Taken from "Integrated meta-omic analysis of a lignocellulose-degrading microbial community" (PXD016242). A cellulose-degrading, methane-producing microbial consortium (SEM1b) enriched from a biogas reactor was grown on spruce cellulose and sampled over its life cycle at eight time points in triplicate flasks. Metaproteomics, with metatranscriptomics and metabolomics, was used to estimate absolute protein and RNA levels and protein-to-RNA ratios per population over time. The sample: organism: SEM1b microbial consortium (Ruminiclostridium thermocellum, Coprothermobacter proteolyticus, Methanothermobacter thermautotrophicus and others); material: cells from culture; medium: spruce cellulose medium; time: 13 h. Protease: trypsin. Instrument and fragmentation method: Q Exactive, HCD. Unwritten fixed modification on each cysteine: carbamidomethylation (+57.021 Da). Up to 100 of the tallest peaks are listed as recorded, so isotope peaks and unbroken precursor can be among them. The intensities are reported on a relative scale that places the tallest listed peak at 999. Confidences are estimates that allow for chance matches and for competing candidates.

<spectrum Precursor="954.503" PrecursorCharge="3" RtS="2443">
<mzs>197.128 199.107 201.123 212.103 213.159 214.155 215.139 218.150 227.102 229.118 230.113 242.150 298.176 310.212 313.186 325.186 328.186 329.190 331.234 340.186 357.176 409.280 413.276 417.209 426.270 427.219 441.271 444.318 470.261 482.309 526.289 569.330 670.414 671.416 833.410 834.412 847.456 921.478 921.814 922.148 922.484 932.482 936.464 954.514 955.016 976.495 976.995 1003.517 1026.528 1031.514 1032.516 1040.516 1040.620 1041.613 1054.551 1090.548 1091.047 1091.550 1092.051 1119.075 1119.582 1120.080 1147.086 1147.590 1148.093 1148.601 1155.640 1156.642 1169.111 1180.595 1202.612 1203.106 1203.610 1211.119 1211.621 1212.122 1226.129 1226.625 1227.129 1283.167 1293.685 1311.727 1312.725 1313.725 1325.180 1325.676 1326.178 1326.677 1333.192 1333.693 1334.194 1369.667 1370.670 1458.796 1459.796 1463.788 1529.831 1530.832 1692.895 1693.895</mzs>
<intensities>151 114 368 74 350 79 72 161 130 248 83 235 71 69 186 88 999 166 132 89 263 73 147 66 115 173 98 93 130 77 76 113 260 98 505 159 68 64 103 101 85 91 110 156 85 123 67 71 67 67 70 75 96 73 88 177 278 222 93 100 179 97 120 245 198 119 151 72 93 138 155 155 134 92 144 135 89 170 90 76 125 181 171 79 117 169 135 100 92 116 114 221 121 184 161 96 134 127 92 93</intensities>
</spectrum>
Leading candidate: VIDIQLTQEEYAFGVDKNQPELLAK
Match confidence: high, 99%
Close rivals: n/a
Formula: C129H205N31O42
Explained intensity: 57%
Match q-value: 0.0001
Observed mass: 2860.487 Da
Order not fixed by the main ion series: T7-E10, G14-V15, D16-Q19, P20-E21, A24-K25
Peak identities:
- 201.123: y2-NH3
- 213.159: b2
- 218.150: y2
- 328.186: b3
- 329.190: b3 13C
- 331.234: y3
- 340.186: int(PEL)
- 357.176: int(DIQ)
- 413.276: a4
- 441.271: b4
- 444.318: y4
- 470.261: int(IDIQ)
- 569.330: b5
- 670.414: y6
- 671.416: y6 13C
- 921.478: y24 3+
- 921.814: y24 3+ 13C
- 922.148: y24 3+ 13C2
- 922.484: y24 3+ 13C3
- 1031.514: y18-NH3 2+
- 1090.548: y19 2+
- 1091.047: y19 2+ 13C
- 1091.550: y19 2+ 13C2
- 1092.051: y19 2+ 13C3
- 1147.086: y20 2+
- 1147.590: y20 2+ 13C
- 1148.093: y20 2+ 13C2
- 1148.601: y20 2+ 13C3
- 1155.640: y10
- 1156.642: y10 13C
- 1202.612: y21-NH3 2+
- 1203.106: y21-NH3 2+ 13C
- 1203.610: y21-NH3 2+ 13C2
- 1211.119: y21 2+
- 1211.621: y21 2+ 13C
- 1212.122: y21 2+ 13C2
- 1311.727: y12
- 1312.725: y12 13C
- 1313.725: y12 13C2
- 1325.180: y23 2+
- 1325.676: y23 2+ 13C
- 1326.178: y23 2+ 13C2
- 1326.677: y23 2+ 13C3
- 1458.796: y13
- 1459.796: y13 13C
- 1529.831: y14
- 1530.832: y14 13C
- 1692.895: y15
- 1693.895: y15 13C